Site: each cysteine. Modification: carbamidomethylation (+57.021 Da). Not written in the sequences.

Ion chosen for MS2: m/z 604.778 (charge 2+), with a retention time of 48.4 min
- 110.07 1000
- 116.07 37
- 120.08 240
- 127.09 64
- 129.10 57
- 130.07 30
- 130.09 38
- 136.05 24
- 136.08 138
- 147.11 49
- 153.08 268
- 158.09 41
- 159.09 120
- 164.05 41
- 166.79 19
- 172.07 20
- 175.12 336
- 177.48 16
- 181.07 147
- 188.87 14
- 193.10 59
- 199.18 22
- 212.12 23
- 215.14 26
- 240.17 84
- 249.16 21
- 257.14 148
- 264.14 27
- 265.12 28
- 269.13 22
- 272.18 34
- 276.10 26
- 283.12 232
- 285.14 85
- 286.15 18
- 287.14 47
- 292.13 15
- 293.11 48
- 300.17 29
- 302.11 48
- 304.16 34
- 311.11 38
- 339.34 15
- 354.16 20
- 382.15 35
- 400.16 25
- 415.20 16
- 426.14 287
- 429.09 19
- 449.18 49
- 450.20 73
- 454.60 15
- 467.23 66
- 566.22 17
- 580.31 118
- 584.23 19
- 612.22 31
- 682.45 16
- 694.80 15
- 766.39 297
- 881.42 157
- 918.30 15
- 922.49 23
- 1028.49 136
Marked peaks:
y1: 175.12
y2: 304.16
y3: 467.23
y4: 580.31
y5: 766.39
y6: 881.42
y7: 1028.49
b1: 181.07
y1-NH3: 158.09
y2-H2O: 286.15
y2-NH3: 287.14
y3-NH3: 450.20
a1: 153.08
int(YE-CO): 265.12
int(WL-CO): 272.18
int(YE): 293.11
int(WL): 300.17
int(DW): 302.11
int(DWL): 415.20
int(FDW): 449.18
H immonium: 110.07
F immonium: 120.08
Y immonium: 136.08
W immonium: 159.09
Proposed sequence: (carb)-HFDWLYER
Certainty: 99%
Not ruled out: none close
Mods: carbamylation on the N-terminus
Molecular formula: C57H73N15O15
Share of listed intensity explained: 66%
Backbone bonds with an ion: 7 of 7
From protein: Sorting nexin-9 (SNX9, Q9Y5X1)
Taxon: Homo sapiens
Neutral mass: 1207.541 Da

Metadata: The sample comes from Homo sapiens. Experimental condition: clinical group: histologically normal; time: adult; material: monocytes; extract: basic reversed-phase peptide fractionation; method: basic reversed-phase fractionation, LTQ Orbitrap Velos; fraction: 23. The peptides result from digestion with trypsin. Fragmentation was done with HCD.